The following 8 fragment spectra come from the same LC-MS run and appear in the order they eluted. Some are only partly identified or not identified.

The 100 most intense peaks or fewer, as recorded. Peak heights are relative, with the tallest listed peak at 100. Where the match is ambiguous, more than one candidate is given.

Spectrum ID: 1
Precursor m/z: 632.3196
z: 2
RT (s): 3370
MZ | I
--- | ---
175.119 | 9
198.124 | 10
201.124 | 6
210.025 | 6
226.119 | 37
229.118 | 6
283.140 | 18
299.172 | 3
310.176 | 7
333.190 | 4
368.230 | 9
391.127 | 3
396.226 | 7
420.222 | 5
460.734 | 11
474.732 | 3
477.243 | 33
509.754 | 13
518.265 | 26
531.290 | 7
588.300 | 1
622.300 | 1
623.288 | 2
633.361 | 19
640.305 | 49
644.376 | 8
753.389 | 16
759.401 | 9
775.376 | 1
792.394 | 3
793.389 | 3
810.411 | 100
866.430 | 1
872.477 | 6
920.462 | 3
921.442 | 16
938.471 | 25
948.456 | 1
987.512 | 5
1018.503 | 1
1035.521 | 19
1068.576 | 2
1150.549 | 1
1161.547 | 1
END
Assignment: LDPQGLYGSASR
Match confidence: 75%
Next best: none of these, probability 25%
Precursor neutral mass: 1262.625 Da
Peaks accounted for: y1 (175.12) | int(PQ-CO) (198.12) | a2 (201.12) | int(PQ) (226.12) | b2 (229.12) | int(PQG) (283.14) | int(QGL) (299.17) | y3 (333.19) | int(PQGL) (396.23) | y4 (420.22) | y9-H2O++ (460.73) | y5 (477.24) | y10-NH3++ (509.75) | y10++ (518.27) | y6-H2O (622.30) | y6 (640.31) | y7 (753.39) | y8-H2O (792.39) | y8-NH3 (793.39) | y8 (810.41) | y9-H2O (920.46) | y9-NH3 (921.44) | y9 (938.47) | y10-NH3 (1018.50) | y10 (1035.52) | y11 (1150.55)

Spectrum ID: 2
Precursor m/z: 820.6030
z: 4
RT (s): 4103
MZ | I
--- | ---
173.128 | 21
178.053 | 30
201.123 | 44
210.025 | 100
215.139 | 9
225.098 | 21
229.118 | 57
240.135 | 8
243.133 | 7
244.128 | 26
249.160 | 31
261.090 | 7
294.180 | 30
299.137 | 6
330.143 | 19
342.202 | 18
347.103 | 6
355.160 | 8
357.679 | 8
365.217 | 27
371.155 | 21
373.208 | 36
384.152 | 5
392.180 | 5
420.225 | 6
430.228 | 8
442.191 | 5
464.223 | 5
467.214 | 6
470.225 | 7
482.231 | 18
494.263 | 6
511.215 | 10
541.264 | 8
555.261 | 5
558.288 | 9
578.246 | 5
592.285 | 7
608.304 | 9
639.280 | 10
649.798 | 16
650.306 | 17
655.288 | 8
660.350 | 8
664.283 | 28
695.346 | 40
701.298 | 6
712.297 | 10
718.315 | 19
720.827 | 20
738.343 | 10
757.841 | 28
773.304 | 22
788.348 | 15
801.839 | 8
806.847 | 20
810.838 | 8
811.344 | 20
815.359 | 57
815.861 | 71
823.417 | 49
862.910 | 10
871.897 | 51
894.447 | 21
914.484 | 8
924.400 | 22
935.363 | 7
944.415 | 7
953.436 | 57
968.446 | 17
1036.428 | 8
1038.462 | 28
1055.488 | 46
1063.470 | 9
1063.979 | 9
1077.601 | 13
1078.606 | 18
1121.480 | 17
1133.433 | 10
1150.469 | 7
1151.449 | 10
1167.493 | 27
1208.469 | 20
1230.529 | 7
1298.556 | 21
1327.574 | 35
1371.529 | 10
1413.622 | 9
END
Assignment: KDSVQC(cam)SC(cam)ADGYYLDTDDKSC(cam)LSNEAFK at M+3
Match confidence: 99%
Taxon: Salmo salar
Precursor neutral mass: 3278.383 Da (M+3 peak)
Peaks accounted for: b2 (244.13) | y2 (294.18) | int(C(cam)AD) (347.10) | y3 (365.22) | int(GYY) (384.15) | int(YLD) (392.18) | b4 (430.23) | y4 (494.26) | b5-NH3 (541.26) | b5 (558.29) | y10++ (592.29) | y5 (608.30) | y11++ (649.80) | y6 (695.35) | b6-NH3 (701.30) | b6 (718.32) | y13++ (757.84) | y14-NH3++ (806.85) | y14++ (815.36) | y14++ iso1 (815.86) | y15++ (871.90) | y16-H2O++ (944.42) | y16++ (953.44) | y8 (968.45) | b9 (1036.43) | y9-NH3 (1038.46) | y9 (1055.49) | y18++ (1063.47) | y18++ iso1 (1063.98) | b10-H2O (1133.43) | b10 (1151.45) | b11 (1208.47) | b12 (1371.53) | y12 (1413.62)

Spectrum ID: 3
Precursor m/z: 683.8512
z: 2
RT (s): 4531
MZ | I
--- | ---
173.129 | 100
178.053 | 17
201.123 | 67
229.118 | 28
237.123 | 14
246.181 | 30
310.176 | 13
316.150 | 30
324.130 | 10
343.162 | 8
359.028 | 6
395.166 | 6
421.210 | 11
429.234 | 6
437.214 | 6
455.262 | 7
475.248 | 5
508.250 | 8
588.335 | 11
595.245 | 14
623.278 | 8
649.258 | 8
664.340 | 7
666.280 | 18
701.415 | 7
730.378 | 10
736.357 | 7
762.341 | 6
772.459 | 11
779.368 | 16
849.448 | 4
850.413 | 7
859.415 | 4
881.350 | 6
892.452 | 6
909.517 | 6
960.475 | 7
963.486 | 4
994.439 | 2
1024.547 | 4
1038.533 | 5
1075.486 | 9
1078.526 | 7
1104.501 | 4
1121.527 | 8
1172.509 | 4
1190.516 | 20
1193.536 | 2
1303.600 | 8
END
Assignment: (carb)-DIADHAILNDVK
Match confidence: 40%
Next best: none of these, probability 60%
Precursor neutral mass: 1365.688 Da
Peaks accounted for: y2 (246.18) | int(ADH) (324.13) | b3 (343.16) | int(ADHA) (395.17) | int(IADH) (437.21) | y8++ (455.26) | y4 (475.25) | y5 (588.34) | b5 (595.25) | b6 (666.28) | y6 (701.42) | y7 (772.46) | b7 (779.37) | b8 (892.45) | y8 (909.52) | y9 (1024.55) | b10-NH3 (1104.50) | b10 (1121.53)

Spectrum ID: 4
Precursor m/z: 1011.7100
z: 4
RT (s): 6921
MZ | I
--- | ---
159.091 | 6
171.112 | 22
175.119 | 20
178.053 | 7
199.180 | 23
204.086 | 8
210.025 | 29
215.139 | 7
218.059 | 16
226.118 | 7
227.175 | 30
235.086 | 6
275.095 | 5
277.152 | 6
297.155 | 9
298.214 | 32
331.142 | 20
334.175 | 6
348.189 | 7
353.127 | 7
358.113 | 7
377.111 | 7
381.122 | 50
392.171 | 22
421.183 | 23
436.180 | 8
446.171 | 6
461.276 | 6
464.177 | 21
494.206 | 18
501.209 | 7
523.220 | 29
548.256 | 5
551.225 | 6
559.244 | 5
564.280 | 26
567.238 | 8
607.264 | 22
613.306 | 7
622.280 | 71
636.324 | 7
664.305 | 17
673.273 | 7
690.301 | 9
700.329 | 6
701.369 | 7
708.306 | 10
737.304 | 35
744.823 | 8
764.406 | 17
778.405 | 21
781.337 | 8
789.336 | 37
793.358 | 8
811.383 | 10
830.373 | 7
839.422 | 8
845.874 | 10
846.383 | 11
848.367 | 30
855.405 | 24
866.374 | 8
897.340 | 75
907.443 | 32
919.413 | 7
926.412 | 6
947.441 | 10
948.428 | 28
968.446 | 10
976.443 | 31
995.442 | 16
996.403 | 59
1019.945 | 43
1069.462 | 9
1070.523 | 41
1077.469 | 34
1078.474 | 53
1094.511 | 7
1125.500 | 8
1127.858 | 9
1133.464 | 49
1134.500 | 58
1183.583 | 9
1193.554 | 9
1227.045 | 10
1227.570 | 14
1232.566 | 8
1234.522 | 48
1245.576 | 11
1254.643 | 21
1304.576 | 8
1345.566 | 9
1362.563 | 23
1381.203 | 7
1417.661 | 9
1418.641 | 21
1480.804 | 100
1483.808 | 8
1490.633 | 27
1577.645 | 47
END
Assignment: AVC(cam)GYLFPGHEWTASVIDSGGFISQQTHVC(cam)DVMGC(cam)R at M+2
Match confidence: 99%
Taxon: Salmo salar
Precursor neutral mass: 4042.811 Da (M+2 peak)
Peaks accounted for: imm. W (159.09) | b2 (171.11) | y1 (175.12) | int(C(cam)G) (218.06) | int(YL) (277.15) | b3 (331.14) | int(GYL) (334.18) | int(FIS) (348.19) | int(C(cam)GY) (381.12) | y3 (392.17) | int(PGHE) (421.18) | int(C(cam)GYL) (494.21) | y4 (523.22) | b5 (551.23) | y9++ (567.24) | int(PGHEW) (607.26) | y5 (622.28) | b6 (664.31) | y11-NH3++ (673.27) | b12-H2O++ (700.33) | int(PGHEWT) (708.31) | y6 (737.30) | y13++ (789.34) | b7-H2O (793.36) | b7 (811.38) | y14++ (845.87) | y14++ iso1 (846.38) | y7 (897.34) | y15++ (919.41) | b9-H2O (947.44) | y17++ (976.44) | y8 (996.40) | y18++ (1019.95) | y19++ (1077.47) | y20-NH3++ (1125.50) | y9 (1133.46) | y22++ (1227.05) | y10 (1234.52) | y24-NH3++ (1304.58) | y11-NH3 (1345.57) | y11 (1362.56) | b12 (1417.66) | y12 (1490.63) | y13 (1577.65)

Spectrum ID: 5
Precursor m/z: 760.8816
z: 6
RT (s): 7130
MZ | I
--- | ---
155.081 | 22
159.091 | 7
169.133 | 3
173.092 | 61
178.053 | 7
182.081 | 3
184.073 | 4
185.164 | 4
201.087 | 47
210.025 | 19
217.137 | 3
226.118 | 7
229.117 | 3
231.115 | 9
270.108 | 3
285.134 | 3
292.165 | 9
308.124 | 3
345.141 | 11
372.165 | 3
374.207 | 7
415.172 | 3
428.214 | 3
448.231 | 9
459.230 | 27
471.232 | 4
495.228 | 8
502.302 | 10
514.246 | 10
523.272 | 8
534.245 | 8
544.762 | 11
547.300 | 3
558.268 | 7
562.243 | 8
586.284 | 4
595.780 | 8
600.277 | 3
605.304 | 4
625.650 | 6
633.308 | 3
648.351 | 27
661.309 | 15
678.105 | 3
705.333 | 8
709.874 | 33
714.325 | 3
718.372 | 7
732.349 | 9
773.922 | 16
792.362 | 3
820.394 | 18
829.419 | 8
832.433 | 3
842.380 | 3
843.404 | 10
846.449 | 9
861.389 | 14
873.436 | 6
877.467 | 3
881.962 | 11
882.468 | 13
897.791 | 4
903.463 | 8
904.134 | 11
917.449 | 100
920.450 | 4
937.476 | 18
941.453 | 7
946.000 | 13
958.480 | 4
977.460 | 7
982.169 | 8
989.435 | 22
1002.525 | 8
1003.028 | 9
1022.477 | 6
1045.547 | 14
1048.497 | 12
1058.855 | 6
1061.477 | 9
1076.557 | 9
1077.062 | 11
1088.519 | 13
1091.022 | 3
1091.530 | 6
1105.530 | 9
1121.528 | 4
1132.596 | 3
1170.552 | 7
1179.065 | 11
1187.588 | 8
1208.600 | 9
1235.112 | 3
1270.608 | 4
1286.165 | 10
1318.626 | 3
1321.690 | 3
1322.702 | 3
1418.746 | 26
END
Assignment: AEFGGYHVAEQVVMVSFHSGYIFIQTDKPLYKPGDTVLC(cam)R at M+1
Match confidence: 85%
Next best: none of these, probability 15%
Taxon: Salmo salar
Precursor neutral mass: 4559.246 Da (M+1 peak)
Peaks accounted for: int(PG) (155.08) | a2 (173.09) | b2 (201.09) | int(VM) (231.12) | int(PGD) (270.11) | int(FH) (285.13) | int(YK) (292.17) | int(SGY) (308.12) | int(QTD) (345.14) | int(SFH) (372.17) | int(PLY) (374.21) | int(GGYH) (415.17) | int(VAEQ) (428.21) | y3 (448.23) | y8++ (459.23) | int(YHVA) (471.23) | int(IFIQ) (502.30) | y9++ (523.27) | y4 (547.30) | y5 (648.35) | y12++ (709.87) | y13++ (773.92) | y7 (820.39) | b8 (861.39) | y15-NH3++ (873.44) | y15++ (881.96) | y15++ iso1 (882.47) | y23+++ (903.46) | y8 (917.45) | y16-NH3++ (937.48) | y16++ (946.00) | y17++ (1002.53) | y17++ iso1 (1003.03) | y9 (1045.55) | b10 (1061.48) | y19++ (1132.60) | y10 (1208.60) | y22++ (1286.17) | y11 (1321.69) | y11 iso1 (1322.70) | y12 (1418.75)

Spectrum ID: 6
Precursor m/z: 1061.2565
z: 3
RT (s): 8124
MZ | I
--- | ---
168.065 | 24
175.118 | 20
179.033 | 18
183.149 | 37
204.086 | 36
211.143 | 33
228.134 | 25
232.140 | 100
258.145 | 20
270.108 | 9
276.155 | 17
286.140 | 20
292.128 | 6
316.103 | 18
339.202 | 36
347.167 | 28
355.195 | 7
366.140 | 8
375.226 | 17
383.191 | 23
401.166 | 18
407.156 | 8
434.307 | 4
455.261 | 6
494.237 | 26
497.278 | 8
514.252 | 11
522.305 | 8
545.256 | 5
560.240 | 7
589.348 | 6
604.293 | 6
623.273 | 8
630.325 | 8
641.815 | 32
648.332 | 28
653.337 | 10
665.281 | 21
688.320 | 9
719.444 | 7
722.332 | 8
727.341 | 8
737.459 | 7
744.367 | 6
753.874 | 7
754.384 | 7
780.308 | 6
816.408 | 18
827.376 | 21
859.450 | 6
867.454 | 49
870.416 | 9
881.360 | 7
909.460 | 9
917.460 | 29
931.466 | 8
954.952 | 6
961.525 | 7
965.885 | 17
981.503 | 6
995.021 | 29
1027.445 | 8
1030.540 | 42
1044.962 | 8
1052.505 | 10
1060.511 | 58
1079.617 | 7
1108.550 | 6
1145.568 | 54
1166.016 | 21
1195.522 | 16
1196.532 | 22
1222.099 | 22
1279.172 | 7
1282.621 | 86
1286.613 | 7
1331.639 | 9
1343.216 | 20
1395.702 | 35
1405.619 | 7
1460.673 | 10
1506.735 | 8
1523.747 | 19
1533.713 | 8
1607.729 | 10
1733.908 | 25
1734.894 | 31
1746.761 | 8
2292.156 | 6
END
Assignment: IGDPIKINLN(deam)LGPTPIQIHDLTYMFLSR at M+1
Match confidence: 55%
Next best: IGDPIKIN(deam)LNLGPTPIQIHDLTYMFLSR at M+1, probability 30%; none of these, probability 15%
Precursor neutral mass: 3180.748 Da (M+1 peak)
Peaks accounted for for the first candidate: y1 (175.12) | a3 (258.15) | int(GDP) (270.11) | b3 (286.14) | int(PIQ) (339.20) | a4 (355.20) | b4 (383.19) | int(QIHD) (494.24) | y4 (522.31) | int(PIQIH) (589.35) | y10++ (641.82) | y5 (653.34) | b7-H2O (719.44) | b7 (737.46) | y12-NH3++ (753.87) | y6 (816.41) | y14++ (867.45) | y15-NH3++ (909.46) | y7 (917.46) | y17++ (995.02) | y8 (1030.54) | b10 (1079.62) | y9 (1145.57) | y22++ (1279.17) | y10 (1282.62) | y23++ (1343.22) | y11 (1395.70) | y12-NH3 (1506.74) | y12 (1523.75) | y14 (1733.91)

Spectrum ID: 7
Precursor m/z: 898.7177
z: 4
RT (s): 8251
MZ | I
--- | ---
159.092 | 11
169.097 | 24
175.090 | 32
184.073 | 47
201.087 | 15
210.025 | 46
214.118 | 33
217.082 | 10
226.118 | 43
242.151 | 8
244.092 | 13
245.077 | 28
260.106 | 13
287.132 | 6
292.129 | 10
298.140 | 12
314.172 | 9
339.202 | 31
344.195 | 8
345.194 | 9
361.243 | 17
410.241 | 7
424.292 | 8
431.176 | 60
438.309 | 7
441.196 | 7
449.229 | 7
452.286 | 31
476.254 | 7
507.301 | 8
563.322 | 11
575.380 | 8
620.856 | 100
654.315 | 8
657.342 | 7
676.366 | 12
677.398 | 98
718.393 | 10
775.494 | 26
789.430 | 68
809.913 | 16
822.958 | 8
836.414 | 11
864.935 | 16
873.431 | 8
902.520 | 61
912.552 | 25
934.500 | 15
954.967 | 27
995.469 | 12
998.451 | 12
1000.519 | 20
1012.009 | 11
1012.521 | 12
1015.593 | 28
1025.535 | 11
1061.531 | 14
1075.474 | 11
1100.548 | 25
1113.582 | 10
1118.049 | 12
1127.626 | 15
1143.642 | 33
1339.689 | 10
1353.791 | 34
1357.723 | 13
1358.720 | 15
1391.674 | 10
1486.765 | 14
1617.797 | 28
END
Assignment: VNEDGLALTNKLVAELYQMETENTHSLTLTLK at M+3
Match confidence: 75%
Next best: VNEDGLALTN(deam)KLVAELYQMETENTHSLTLTLK at M+2, probability 15%
Deamidation and a 13C precursor both add about 1 Da.
Taxon: Salmo salar
Precursor neutral mass: 3590.842 Da (M+3 peak)
Peaks accounted for for the first candidate: b2 (214.12) | y3 (361.24) | y9++ (507.30) | y5 (575.38) | y7 (775.49) | y15-NH3++ (864.94) | y15++ (873.43) | y8 (912.55) | y16++ (954.97) | y27+++ (1025.54) | y10 (1127.63) | y12-H2O (1339.69) | y12 (1357.72) | y12 iso1 (1358.72) | y13 (1486.77) | y14 (1617.80)

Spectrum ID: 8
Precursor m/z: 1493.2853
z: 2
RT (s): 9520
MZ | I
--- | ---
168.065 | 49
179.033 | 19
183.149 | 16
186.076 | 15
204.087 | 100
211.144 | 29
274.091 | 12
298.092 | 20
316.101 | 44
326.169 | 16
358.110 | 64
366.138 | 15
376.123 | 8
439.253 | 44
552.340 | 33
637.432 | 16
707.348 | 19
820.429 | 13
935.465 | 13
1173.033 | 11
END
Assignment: LPILDIAPLDIGGADQEFGLDIGPVC(cam)FK at M+2
Match confidence: 60%
Next best: none of these, probability 40%
Precursor neutral mass: 2984.556 Da (M+2 peak)
Peaks accounted for: a2 (183.15) | b2 (211.14) | int(PLD) (326.17) | int(PILD) (439.25) | b5 (552.34) | y6 (707.35) | y7 (820.43) | y8 (935.47)

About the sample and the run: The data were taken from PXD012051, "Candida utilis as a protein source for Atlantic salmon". The biological material was derived from Salmo salar. The sample: material: blood plasma. For digestion, trypsin was used. Acquired on Q Exactive.